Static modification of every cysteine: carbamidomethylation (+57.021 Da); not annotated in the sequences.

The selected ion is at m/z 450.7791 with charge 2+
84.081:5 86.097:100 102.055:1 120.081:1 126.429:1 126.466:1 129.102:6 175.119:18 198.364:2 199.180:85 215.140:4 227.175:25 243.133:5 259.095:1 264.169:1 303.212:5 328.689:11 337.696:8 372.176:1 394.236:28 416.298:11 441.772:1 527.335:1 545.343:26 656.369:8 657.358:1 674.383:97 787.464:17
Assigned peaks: 175.12 is y1+ +R, 303.21 is y2+ +K, 416.30 is y3+ +L, 545.34 is y4+ +E, 674.38 is y5+ +E, 337.70 is y5++, 787.46 is y6+ +L, 394.24 is y6++, 227.18 is b2+ +LL, 527.34 is y4-H2O+, 264.17 is y4-H2O++, 656.37 is y5-H2O+, 657.36 is y5-NH3+, 328.69 is y5-H2O++, 199.18 is a2+, 441.77 is precursor-H2O++, 215.14 is internal LE-CO, 243.13 is internal LE, 372.18 is internal LEE, 84.08 is immonium K-NH3, 86.10 is immonium L/I, 102.06 is immonium E
Match: LLEELKR [confident]
PTMs: none
Calculated mass: 899.5440 Da
Mass error: -0.4 ppm
Cleavages seen: 6 of 6
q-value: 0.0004
Source protein: Transcription elongation factor (SMACR_05797, A0A8S8ZIT1)
Position in protein: 28-34
Taxon: Sordaria macrospora
Precursor neutral mass: 899.544 Da
Order not fixed by the main ion series: none

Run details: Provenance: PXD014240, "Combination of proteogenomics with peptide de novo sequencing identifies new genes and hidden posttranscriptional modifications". The sample under study is from Sordaria macrospora. Conditions of this sample: strain: R19027 (wild type); genotype: wild type; genome: PRJNA391581; material: mycelium; time: 7 days; medium: BMM liquid medium; method: trypsin digestion, pH 8. For digestion, trypsin was used.